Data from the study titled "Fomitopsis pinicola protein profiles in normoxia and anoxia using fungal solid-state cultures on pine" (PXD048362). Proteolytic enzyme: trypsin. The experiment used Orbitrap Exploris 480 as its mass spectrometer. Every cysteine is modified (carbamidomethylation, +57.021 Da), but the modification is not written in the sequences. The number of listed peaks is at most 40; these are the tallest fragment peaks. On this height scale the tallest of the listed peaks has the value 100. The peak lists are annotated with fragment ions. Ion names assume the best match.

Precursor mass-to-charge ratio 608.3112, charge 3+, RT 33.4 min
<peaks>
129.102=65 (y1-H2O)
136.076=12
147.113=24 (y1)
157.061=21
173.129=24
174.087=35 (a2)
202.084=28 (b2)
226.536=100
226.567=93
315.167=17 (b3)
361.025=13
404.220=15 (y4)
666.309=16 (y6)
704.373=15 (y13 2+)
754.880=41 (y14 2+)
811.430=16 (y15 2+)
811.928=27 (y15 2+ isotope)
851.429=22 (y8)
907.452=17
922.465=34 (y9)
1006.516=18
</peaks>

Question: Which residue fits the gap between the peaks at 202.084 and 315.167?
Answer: The distance between the peaks is 113.083, which fits the residue mass of leucine or isoleucine (L/I), 113.084.

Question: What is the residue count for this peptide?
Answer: Residue count: 17.

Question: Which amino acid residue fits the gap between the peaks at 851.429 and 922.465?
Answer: The observed gap, 71.036, agrees with the residue mass of alanine (A), 71.037.

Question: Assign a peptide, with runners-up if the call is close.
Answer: NSLTDEKLAGKFDAADK
Conf.: near certain
Could also be: -

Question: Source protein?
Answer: Transcriptional coregulator SSA1 (FOMPIDRAFT_1021155, S8ET35, Fomitopsis schrenkii), residues 550 to 566.

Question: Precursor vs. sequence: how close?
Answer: Taking 608.3109 as the calculated m/z, the error equals +0.5 ppm.

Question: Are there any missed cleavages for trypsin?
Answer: Total missed: 2 (after K7 and K11).